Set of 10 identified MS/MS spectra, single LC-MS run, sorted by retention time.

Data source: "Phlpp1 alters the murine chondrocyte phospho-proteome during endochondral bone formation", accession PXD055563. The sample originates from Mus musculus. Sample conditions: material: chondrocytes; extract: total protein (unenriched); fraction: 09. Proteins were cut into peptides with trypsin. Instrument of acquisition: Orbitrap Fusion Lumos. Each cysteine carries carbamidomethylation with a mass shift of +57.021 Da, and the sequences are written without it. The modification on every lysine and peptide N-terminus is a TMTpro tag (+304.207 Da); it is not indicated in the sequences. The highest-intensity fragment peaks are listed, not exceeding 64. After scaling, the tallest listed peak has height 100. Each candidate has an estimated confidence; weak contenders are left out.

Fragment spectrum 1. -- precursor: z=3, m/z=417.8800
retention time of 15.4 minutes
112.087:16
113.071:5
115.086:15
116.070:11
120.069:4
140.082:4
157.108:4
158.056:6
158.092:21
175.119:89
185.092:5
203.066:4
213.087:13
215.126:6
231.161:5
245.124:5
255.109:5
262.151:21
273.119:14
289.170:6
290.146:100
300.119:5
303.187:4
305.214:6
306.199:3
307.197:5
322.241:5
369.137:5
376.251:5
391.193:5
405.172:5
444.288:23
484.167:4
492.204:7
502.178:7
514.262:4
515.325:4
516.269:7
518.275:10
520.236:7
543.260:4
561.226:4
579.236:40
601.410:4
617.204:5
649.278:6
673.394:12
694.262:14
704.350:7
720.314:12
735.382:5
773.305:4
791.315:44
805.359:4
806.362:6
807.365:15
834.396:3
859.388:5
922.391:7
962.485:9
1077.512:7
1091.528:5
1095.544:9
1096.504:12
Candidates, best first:
1. RPDSSDDR (0.99)
Formula: C43[13C]7H83N15[15N]2O20 | Intensity explained: 61%
Peak labels: 175.12 y(1) | 290.15 y(2) | 405.17 y(3) | 492.20 y(4) | 579.24 y(5) | 694.26 y(6) | 791.32 y(7) | 231.16 b(1)(2+) | 673.39 b(3) | 962.49 b(6) | 1077.51 b(7) | 157.11 y(1)-H2O | 158.09 y(1)-NH3 | 273.12 y(2)-NH3 | 561.23 y(5)-H2O | 773.31 y(7)-H2O | 185.09 int. PD-CO | 203.07 int. DS | 213.09 int. PD | 300.12 int. PDS | 502.18 int. PDSSD | 617.20 int. PDSSDD | 112.09 imm(R-NH3) | 305.21 whole tag
Likely co-fragmented peptide: ARAEEESR [z=3] - 262.15 y(2) | 391.19 y(3) | 520.24 y(4) | 649.28 y(5) | 720.31 y(6)

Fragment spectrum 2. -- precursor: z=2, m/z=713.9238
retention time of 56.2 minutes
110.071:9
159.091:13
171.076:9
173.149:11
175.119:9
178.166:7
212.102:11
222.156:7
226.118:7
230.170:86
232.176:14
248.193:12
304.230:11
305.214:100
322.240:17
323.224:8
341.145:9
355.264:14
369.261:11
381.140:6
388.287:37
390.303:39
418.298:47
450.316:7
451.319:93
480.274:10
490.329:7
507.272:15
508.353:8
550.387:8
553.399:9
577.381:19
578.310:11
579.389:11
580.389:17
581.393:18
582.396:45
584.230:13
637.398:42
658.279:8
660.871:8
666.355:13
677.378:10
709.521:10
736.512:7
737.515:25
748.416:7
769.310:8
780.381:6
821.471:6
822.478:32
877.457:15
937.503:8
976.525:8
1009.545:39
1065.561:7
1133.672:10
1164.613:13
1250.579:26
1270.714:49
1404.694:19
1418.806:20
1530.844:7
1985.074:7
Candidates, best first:
1. SDAVAEVK (0.90)
Formula: C50[13C]14H109N11[15N]4O20 | Intensity explained: 22%
Peak labels: 451.32 y(1) | 550.39 y(2) | 507.27 b(2) | 578.31 b(3) | 677.38 b(4) | 748.42 b(5) | 877.46 b(6) | 976.53 b(7) | 305.21 whole tag

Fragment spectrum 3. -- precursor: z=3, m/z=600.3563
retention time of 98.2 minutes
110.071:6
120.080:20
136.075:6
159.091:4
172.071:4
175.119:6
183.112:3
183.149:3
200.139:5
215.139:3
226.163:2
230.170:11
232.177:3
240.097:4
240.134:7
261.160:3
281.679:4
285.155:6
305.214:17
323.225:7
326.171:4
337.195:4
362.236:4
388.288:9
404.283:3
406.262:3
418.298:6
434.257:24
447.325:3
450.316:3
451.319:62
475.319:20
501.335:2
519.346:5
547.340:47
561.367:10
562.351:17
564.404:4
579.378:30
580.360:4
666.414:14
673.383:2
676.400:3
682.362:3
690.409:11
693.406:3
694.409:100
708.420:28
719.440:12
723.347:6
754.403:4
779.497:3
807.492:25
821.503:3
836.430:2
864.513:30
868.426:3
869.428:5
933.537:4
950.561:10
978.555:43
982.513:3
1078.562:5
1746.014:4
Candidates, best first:
1. ELFLGNIEQK (0.99)
Formula: C70[13C]14H137N15[15N]4O23 | Intensity explained: 73%
Peak labels: 451.32 y(1) | 226.16 y(1)(2+) | 579.38 y(2) | 708.42 y(3) | 821.50 y(4) | 434.26 b(1) | 547.34 b(2) | 694.41 b(3) | 807.49 b(4) | 864.51 b(5) | 978.56 b(6) | 561.37 y(2)-H2O | 562.35 y(2)-NH3 | 281.68 y(2)-NH3(2+) | 690.41 y(3)-H2O | 676.40 b(3)-H2O | 406.26 a(1) | 519.35 a(2) | 666.41 a(3) | 779.50 a(4) | 950.56 a(6) | 172.07 int. GN | 261.16 int. LF | 285.16 int. LGN | 120.08 imm(F) | 305.21 whole tag

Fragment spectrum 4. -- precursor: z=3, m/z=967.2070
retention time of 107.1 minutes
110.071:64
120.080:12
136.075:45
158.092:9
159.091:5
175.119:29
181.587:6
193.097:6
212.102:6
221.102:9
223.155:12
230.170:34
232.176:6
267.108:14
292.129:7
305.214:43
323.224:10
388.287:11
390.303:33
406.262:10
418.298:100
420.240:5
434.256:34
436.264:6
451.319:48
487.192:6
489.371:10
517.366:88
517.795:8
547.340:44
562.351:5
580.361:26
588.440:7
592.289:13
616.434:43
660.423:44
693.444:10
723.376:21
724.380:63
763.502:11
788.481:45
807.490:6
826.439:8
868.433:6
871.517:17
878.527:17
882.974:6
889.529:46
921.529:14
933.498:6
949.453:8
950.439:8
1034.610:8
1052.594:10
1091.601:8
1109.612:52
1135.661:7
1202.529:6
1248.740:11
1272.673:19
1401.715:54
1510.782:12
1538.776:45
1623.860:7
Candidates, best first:
1. EILQTYGYEHILTLNNLEK (0.99)
Formula: C120[13C]14H213N27[15N]4O39 | Intensity explained: 55%
Peak labels: 451.32 y(1) | 580.36 y(2) | 693.44 y(3) | 807.49 y(4) | 921.53 y(5) | 1034.61 y(6) | 1135.66 y(7) | 1248.74 y(8) | 434.26 b(1) | 547.34 b(2) | 660.42 b(3) | 788.48 b(4) | 889.53 b(5) | 1052.59 b(6) | 1109.61 b(7) | 1272.67 b(8) | 1401.72 b(9) | 1538.78 b(10) | 826.44 b(11)(2+) | 882.97 b(12)(2+) | 933.50 b(13)(2+) | 562.35 y(2)-H2O | 871.52 b(5)-H2O | 1091.60 b(7)-H2O | 406.26 a(1) | 1510.78 a(10) | 267.11 int. EH | 487.19 int. GYEH | 110.07 imm(H) | 136.08 imm(Y) | 305.21 whole tag

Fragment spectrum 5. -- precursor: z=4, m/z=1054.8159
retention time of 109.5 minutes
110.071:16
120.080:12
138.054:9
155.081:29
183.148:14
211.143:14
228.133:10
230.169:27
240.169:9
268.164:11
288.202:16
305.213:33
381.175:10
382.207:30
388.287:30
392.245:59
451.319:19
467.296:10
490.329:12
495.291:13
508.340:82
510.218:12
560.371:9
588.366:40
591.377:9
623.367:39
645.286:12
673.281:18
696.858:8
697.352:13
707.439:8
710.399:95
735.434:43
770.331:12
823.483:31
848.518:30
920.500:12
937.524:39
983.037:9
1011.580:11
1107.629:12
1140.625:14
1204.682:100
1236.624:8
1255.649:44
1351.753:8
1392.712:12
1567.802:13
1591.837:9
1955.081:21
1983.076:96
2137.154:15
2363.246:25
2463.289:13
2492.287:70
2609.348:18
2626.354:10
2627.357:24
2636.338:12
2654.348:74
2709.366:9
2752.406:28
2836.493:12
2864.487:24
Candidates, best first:
1. SPVFLYEDHTGKPGPEEYPLFPGINLSDGK (0.99)
Formula: C177[13C]21H298N38[15N]6O56 | Intensity explained: 77%
Peak labels: 451.32 y(1) | 508.34 y(2) | 623.37 y(3) | 710.40 y(4) | 823.48 y(5) | 937.52 y(6) | 1107.63 y(8) | 1204.68 y(9) | 1351.75 y(10) | 392.25 b(1) | 588.37 b(3) | 735.43 b(4) | 848.52 b(5) | 1011.58 b(6) | 1140.63 b(7) | 1255.65 b(8) | 1392.71 b(9) | 696.86 b(9)(2+) | 1983.08 b(12) | 2137.15 b(14) | 2363.25 b(16) | 2492.29 b(17) | 2752.41 b(19) | 490.33 y(2)-H2O | 920.50 y(6)-NH3 | 983.04 b(12)-H2O(2+) | 560.37 a(3) | 707.44 a(4) | 1955.08 a(12) | 155.08 int. PG | 183.15 int. PL-CO | 211.14 int. PL | 228.13 int. IN | 268.16 int. PGI | 381.18 int. PGPE | 382.21 int. PGIN | 495.29 int. PGINL | 510.22 int. PGPEE | 591.38 int. TGK | 673.28 int. PGPEEY | 110.07 imm(H) | 120.08 imm(F) | 305.21 whole tag

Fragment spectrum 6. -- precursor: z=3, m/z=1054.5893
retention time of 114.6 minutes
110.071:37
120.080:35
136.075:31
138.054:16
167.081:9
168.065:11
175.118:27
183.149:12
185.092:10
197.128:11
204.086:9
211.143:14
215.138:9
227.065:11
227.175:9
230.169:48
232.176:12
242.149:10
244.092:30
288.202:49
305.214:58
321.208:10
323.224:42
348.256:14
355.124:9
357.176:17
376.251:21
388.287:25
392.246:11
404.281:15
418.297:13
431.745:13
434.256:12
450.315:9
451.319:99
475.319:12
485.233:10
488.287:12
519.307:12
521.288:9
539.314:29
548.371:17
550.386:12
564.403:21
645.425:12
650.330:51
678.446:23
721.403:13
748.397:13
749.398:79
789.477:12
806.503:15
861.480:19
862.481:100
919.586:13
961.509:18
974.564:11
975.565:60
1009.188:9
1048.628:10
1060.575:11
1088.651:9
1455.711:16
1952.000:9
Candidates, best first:
1. SEEVLLLQDQINEQGLEIQNLK (0.99)
Formula: C126[13C]14H235N31[15N]4O46 | Intensity explained: 44%
Peak labels: 451.32 y(1) | 564.40 y(2) | 678.45 y(3) | 806.50 y(4) | 919.59 y(5) | 1048.63 y(6) | 392.25 b(1) | 521.29 b(2) | 650.33 b(3) | 749.40 b(4) | 862.48 b(5) | 975.57 b(6) | 1088.65 b(7) | 789.48 y(4)-NH3 | 721.40 a(4) | 357.18 int. LQD | 485.23 int. LQDQ | 305.21 whole tag

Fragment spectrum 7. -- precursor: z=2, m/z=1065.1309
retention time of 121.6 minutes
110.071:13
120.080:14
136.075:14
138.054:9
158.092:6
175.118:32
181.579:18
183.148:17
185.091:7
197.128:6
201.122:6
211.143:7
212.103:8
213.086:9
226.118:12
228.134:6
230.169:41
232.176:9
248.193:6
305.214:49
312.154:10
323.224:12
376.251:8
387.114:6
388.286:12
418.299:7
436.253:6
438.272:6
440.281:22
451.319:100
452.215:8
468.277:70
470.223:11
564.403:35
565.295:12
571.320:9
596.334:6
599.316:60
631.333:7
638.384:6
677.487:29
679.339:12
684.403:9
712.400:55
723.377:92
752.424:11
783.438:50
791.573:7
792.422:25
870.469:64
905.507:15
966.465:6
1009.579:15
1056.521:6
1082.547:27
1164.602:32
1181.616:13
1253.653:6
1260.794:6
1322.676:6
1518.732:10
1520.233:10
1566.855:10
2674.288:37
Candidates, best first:
1. YMLASPDVASILLK (0.99)
Formula: C86[13C]14H167N17[15N]4O26S | Intensity explained: 52%
Peak labels: 451.32 y(1) | 564.40 y(2) | 677.49 y(3) | 468.28 b(1) | 599.32 b(2) | 712.40 b(3) | 783.44 b(4) | 870.47 b(5) | 1082.55 b(7) | 1181.62 b(8) | 440.28 a(1) | 571.32 a(2) | 684.40 a(3) | 185.09 int. SP | 201.12 int. SI | 213.09 int. PD | 312.15 int. PDV | 470.22 int. PDVAS | 136.08 imm(Y) | 305.21 whole tag

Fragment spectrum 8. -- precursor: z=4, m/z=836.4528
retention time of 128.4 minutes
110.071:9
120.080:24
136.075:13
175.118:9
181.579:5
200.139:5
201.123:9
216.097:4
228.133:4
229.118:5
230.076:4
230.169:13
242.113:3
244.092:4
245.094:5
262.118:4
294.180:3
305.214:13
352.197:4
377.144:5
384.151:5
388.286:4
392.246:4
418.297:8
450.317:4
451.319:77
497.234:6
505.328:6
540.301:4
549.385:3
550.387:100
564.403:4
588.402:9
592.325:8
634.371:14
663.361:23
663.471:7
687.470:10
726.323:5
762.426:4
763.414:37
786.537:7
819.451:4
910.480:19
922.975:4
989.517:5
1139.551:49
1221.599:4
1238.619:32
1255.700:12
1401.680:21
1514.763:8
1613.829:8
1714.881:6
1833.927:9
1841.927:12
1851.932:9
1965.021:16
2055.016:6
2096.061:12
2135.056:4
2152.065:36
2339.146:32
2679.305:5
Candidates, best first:
1. SLEEFNDVYLVTHLMGADLNNIVK (0.99)
Formula: C138[13C]14H242N32[15N]4O45S | Intensity explained: 71%
Peak labels: 451.32 y(1) | 550.39 y(2) | 663.47 y(3) | 392.25 b(1) | 505.33 b(2) | 634.37 b(3) | 763.41 b(4) | 910.48 b(5) | 1139.55 b(7) | 1238.62 b(8) | 1401.68 b(9) | 1514.76 b(10) | 1613.83 b(11) | 1714.88 b(12) | 1851.93 b(13) | 1965.02 b(14) | 2096.06 b(15) | 2339.15 b(18) | 1221.60 b(8)-NH3 | 1833.93 b(13)-H2O | 2135.06 b(16)-H2O | 200.14 int. LN-CO | 201.12 int. VT | 228.13 int. LN | 229.12 int. DL | 230.08 int. ND | 244.09 int. GAD | 262.12 int. FN | 352.20 int. THL | 377.14 int. FND | 110.07 imm(H) | 120.08 imm(F) | 136.08 imm(Y) | 305.21 whole tag

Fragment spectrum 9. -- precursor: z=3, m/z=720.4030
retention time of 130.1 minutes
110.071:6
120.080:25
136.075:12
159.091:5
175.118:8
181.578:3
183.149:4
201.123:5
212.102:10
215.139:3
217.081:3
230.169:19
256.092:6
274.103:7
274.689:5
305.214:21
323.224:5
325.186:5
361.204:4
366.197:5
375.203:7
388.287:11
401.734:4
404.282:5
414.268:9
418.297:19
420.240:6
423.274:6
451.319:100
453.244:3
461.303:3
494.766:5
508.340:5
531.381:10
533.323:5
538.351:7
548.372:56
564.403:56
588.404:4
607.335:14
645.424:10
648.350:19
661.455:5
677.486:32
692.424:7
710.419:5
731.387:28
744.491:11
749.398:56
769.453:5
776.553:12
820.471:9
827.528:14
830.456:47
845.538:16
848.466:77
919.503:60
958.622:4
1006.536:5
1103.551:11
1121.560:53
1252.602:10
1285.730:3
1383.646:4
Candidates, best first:
1. DLDTVASDMMVLLK (0.99)
Formula: C82[13C]14H165N17[15N]4O29S2 | Intensity explained: 63%
Peak labels: 451.32 y(1) | 564.40 y(2) | 677.49 y(3) | 776.55 y(4) | 420.24 b(1) | 533.32 b(2) | 648.35 b(3) | 749.40 b(4) | 848.47 b(5) | 919.50 b(6) | 1006.54 b(7) | 1121.56 b(8) | 1252.60 b(9) | 1383.65 b(10) | 731.39 b(4)-H2O | 830.46 b(5)-H2O | 1103.55 b(8)-H2O | 820.47 a(5) | 201.12 int. TV | 217.08 int. DT | 256.09 int. ASD-H2O | 274.10 int. ASD | 305.21 whole tag

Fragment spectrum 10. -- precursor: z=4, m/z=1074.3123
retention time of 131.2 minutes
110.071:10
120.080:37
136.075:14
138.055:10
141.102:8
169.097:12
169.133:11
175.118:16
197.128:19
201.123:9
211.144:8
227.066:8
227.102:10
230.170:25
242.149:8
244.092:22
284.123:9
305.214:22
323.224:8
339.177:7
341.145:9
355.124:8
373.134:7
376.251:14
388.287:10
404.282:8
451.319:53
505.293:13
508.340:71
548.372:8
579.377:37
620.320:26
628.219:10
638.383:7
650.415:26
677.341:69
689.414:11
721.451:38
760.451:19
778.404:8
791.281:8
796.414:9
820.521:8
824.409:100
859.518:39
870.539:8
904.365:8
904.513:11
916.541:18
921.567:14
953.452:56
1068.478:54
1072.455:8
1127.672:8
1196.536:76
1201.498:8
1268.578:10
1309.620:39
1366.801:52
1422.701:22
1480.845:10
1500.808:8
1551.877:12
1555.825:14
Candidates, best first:
1. AEDGFEDQILIPVPAPAGGDDDYIEQTLVTVAAAGK (0.90)
Formula: C179[13C]14H303N41[15N]4O64 | Intensity explained: 69%
Peak labels: 451.32 y(1) | 508.34 y(2) | 579.38 y(3) | 650.42 y(4) | 721.45 y(5) | 820.52 y(6) | 921.57 y(7) | 376.25 b(1) | 505.29 b(2) | 620.32 b(3) | 677.34 b(4) | 824.41 b(5) | 953.45 b(6) | 1068.48 b(7) | 1196.54 b(8) | 1309.62 b(9) | 1422.70 b(10) | 796.41 a(5) | 141.10 int. PA-CO | 169.10 int. PA | 169.13 int. PV-CO | 197.13 int. PV | 201.12 int. VT | 211.14 int. IP | 242.15 int. QI | 244.09 int. DQ | 355.12 int. EDQ-H2O | 373.13 int. EDQ | 120.08 imm(F) | 136.08 imm(Y) | 305.21 whole tag